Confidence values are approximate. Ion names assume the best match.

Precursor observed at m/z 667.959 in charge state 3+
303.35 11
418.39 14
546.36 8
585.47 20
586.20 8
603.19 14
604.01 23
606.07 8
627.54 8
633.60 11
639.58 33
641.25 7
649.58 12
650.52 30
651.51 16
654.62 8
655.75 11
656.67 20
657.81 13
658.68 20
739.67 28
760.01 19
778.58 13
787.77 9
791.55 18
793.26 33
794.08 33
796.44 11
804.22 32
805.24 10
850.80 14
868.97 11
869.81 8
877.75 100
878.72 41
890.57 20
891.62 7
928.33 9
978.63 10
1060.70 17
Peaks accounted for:
y14²⁺: 877.75
y10²⁺: 639.58
y13²⁺: 804.22
y12²⁺: 739.67
y9²⁺: 604.01
y14³⁺ or y5-H2O: 585.47
y5: 603.19
b7: 796.44
y15²⁺: 928.33
y5-NH3: 586.20
Proposed peptide: FTFEEAAKEC(cam)E(cam)NQDAR (speculative, 30%) or FTFEEAAKE(cam)C(cam)ENQDAR (speculative, 25%) or FTFEEAAKEC(cam)ENQD(cam)AR (speculative, 10%)
Measured neutral mass: 2000.855 Da

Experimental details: Sample source (organism): Homo sapiens. The sample: material: carotid atherosclerotic plaque tissue; clinical group: carotid atherosclerosis; method: SDS-PAGE in-gel tryptic digest, label-free LC-MS/MS; fraction: gel band 1. Protease for the digest: trypsin. The method of fragmentation was CID. The fragment scans are low resolution (about ±0.5 m/z).